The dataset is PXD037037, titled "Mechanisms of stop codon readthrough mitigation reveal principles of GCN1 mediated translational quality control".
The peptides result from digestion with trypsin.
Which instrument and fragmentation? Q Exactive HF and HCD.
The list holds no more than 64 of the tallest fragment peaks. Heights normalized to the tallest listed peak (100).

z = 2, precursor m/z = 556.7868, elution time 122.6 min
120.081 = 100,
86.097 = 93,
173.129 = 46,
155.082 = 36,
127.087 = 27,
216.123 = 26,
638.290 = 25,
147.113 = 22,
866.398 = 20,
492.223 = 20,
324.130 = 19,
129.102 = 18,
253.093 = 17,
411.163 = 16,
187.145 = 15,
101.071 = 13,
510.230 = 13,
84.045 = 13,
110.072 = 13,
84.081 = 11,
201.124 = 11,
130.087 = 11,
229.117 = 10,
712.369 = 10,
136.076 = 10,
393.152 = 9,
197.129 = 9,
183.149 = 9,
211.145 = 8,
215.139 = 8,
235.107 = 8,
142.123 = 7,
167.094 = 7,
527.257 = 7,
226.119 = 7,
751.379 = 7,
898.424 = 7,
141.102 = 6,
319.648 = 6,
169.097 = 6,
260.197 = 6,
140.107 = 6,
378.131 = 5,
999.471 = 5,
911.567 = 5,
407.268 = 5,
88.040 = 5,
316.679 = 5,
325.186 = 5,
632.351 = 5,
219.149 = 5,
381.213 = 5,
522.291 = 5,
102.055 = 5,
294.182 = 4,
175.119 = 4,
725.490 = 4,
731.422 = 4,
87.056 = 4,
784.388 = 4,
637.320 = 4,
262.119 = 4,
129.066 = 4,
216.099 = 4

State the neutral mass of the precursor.
Multiplying (m/z − 1.00728) by 2 gives a neutral mass of 1111.559 Da.

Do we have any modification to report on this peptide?
No, there is none to report.

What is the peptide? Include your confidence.
- ITNFDDFLK: almost certain

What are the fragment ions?
84.081 imm K-NH3, 86.097 imm L/I, 87.056 imm N, 88.040 imm D, 120.081 imm F, 129.102 y1-H2O, 130.087 y1-NH3, 147.113 y1, 187.145 a2, 197.129 b2-H2O, 215.139 b2, 260.197 y2, 378.131 internal-FDD, 407.268 y3, 522.291 y4, 637.320 y5, 784.388 y6, 898.424 y7, 999.471 y8

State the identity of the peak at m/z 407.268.
Peak at m/z 407.268, assigned y3: the last 3 residues (FLK), charge 1+.

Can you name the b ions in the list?
b2.